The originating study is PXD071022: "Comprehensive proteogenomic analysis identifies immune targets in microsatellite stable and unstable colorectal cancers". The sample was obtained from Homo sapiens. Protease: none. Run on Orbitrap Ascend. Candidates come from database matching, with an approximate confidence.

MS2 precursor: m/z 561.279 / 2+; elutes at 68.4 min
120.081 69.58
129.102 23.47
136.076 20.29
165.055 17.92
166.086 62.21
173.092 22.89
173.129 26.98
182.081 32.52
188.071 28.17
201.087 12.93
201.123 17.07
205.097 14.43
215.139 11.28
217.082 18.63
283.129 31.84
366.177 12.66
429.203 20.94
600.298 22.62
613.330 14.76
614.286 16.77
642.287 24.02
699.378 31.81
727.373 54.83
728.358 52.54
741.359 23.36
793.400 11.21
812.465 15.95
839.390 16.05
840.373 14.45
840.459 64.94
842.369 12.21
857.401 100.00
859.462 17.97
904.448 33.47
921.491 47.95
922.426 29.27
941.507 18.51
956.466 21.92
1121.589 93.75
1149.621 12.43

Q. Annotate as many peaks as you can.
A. [(166.086, "y1"), (600.298, "b5"), (728.358, "b6"), (857.401, "b7"), (429.203, "b7(2+)"), (956.466, "b8"), (859.462, "y7-H2O"), (839.390, "b7-H2O"), (840.373, "b7-NH3"), (217.082, "a2"), (120.081, "imm F")]

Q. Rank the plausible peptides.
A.
- DEKNIQEVF	99%

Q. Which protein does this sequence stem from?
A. Pleckstrin homology domain-containing family O member 1 (PLEKHO1, Q53GL0), residues 62 to 70.

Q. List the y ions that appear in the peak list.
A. y1.